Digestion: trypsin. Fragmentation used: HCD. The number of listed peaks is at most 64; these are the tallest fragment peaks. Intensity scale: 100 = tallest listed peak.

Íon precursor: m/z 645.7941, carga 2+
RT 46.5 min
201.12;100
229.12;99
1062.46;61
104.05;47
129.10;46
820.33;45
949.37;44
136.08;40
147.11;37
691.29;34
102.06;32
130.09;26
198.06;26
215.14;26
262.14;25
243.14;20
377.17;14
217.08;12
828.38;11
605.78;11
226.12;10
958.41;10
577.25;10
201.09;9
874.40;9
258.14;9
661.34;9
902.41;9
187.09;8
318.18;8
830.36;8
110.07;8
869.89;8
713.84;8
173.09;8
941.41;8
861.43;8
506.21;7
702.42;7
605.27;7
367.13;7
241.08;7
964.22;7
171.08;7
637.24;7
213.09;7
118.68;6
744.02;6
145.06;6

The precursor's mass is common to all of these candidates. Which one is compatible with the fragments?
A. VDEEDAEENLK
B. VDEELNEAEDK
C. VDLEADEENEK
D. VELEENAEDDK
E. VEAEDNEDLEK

Select D (VELEENAEDDK). The counts of b and y ions that match are 1 for A, 2 for B, 1 for C, 10 for D and 3 for E.

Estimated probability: 0.99
Annotation: 102.06 -> immonium E | 129.10 -> y1-H2O | 130.09 -> y1-NH3 | 147.11 -> y1 | 173.09 -> AE-CO internal | 201.09 -> AE internal | 201.12 -> a2 | 215.14 -> EL-CO internal | 229.12 -> b2 | 243.14 -> EL internal | 262.14 -> y2 | 377.17 -> y3 | 506.21 -> y4 | 577.25 -> y5 | 691.29 -> y6 | 820.33 -> y7 | 949.37 -> y8 | 1062.46 -> y9